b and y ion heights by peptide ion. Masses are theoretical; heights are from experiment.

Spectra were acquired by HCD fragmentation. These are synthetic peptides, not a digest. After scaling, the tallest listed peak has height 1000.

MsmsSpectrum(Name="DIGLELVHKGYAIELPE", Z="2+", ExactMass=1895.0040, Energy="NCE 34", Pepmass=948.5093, peakList=[(148.060, 14, "y1"), (229.118, 78, "b2"), (245.113, 1000, "y2"), (286.140, 178, "b3"), (358.197, 78, "y3"), (399.224, 45, "b4"), (487.240, 5, "y4"), (528.266, 61, "b5"), (531.801, 2, "b10 2+"), (641.350, 52, "b6"), (648.851, 27, "b12 2+"), (671.361, 6, "y6"), (705.393, 27, "b13 2+"), (740.419, 29, "b7"), (769.914, 71, "b14 2+"), (826.456, 33, "b15 2+"), (874.983, 4, "b16 2+"), (877.478, 35, "b8"), (1005.573, 34, "b9"), (1019.541, 6, "y9"), (1062.594, 12, "b10"), (1156.600, 14, "y10"), (1225.658, 18, "b11"), (1255.668, 4, "y11"), (1296.695, 22, "b12"), (1409.779, 17, "b13"), (1538.821, 12, "b14"), (1651.905, 3, "b15")])

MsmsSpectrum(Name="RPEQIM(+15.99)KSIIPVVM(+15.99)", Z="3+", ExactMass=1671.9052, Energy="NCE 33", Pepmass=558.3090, peakList=[(166.053, 1000, "y1"), (254.161, 34, "b2"), (265.122, 571, "y2"), (364.190, 7, "y3"), (383.204, 29, "b3"), (450.242, 27, "b7 2+"), (461.243, 84, "y4"), (493.758, 67, "b8 2+"), (511.262, 46, "b4"), (550.300, 141, "b9 2+"), (606.842, 264, "b10 2+"), (624.346, 83, "b5"), (655.368, 70, "b11 2+"), (704.903, 223, "b12 2+"), (754.437, 48, "b13 2+"), (771.382, 132, "b6"), (899.477, 47, "b7"), (986.509, 19, "b8"), (1099.593, 29, "b9"), (1212.677, 61, "b10")])

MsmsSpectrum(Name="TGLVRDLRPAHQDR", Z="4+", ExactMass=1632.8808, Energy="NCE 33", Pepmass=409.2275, peakList=[(159.076, 28, "b2"), (175.119, 130, "y1"), (209.606, 5, "y3 2+"), (272.160, 8, "b3"), (278.135, 25, "y4 2+"), (290.146, 39, "y2"), (313.654, 4, "y5 2+"), (331.518, 514, "y8 3+"), (362.180, 40, "y6 2+"), (369.860, 2, "y9 3+"), (418.204, 155, "y3"), (421.894, 18, "y10 3+"), (440.231, 14, "y7 2+"), (448.921, 3, "b12 3+"), (454.916, 92, "y11 3+"), (456.275, 6, "b8 2+"), (487.264, 21, "b13 3+"), (492.611, 235, "y12 3+"), (496.773, 462, "y8 2+"), (504.801, 5, "b9 2+"), (511.618, 1000, "y13 3+"), (527.330, 13, "b5"), (540.320, 42, "b10 2+"), (554.286, 25, "y9 2+"), (555.263, 24, "y4"), (608.849, 17, "b11 2+"), (626.300, 7, "y5"), (642.357, 161, "b6"), (723.353, 46, "y6")])

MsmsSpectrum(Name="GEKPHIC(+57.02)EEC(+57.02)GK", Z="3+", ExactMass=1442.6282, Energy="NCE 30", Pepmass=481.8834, peakList=[(147.113, 208, "y1"), (187.071, 257, "b2"), (204.134, 133, "y2"), (275.143, 262, "b5 2+"), (364.165, 168, "y3"), (476.221, 201, "b8 2+"), (516.716, 381, "y8 2+"), (549.278, 611, "b5"), (565.242, 1000, "y9 2+"), (622.250, 356, "y5"), (629.289, 543, "y10 2+"), (782.281, 698, "y6"), (895.365, 341, "y7"), (1032.424, 160, "y8")])

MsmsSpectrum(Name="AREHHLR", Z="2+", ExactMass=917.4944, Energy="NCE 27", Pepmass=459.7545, peakList=[(175.119, 1000, "y1"), (228.146, 121, "b2"), (281.664, 23, "y4 2+"), (288.203, 172, "y2"), (316.157, 217, "b5 2+"), (346.185, 34, "y5 2+"), (357.188, 163, "b3"), (372.699, 208, "b6 2+"), (424.236, 32, "y6 2+"), (425.262, 172, "y3"), (494.247, 116, "b4"), (562.321, 254, "y4"), (631.306, 265, "b5"), (691.363, 346, "y5"), (744.390, 597, "b6")])

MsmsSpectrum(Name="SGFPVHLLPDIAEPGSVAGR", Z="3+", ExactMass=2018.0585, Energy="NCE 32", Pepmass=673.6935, peakList=[(145.061, 9, "b2"), (175.119, 61, "y1"), (232.140, 22, "y2"), (292.129, 33, "b3"), (303.178, 93, "y3"), (322.180, 369, "y7 2+"), (402.246, 37, "y4"), (489.278, 87, "y5"), (532.282, 50, "b10 2+"), (546.299, 203, "y6"), (588.824, 54, "b11 2+"), (624.343, 18, "b12 2+"), (625.309, 56, "b6"), (643.352, 1000, "y7"), (738.393, 140, "b7"), (772.395, 149, "y8"), (843.432, 114, "y9"), (851.477, 293, "b8"), (1063.557, 269, "b10"), (1176.641, 59, "b11"), (1247.678, 63, "b12"), (1376.721, 60, "b13")])

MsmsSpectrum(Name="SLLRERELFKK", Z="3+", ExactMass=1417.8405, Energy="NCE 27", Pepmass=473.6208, peakList=[(147.113, 145, "y1"), (201.123, 17, "b2"), (275.208, 7, "y2"), (378.230, 21, "b6 2+"), (410.756, 16, "y6 2+"), (442.751, 20, "b7 2+"), (470.309, 6, "b4"), (499.293, 27, "b8 2+"), (535.360, 6, "y4"), (572.827, 146, "b9 2+"), (599.351, 14, "b5"), (636.875, 1000, "b10 2+")])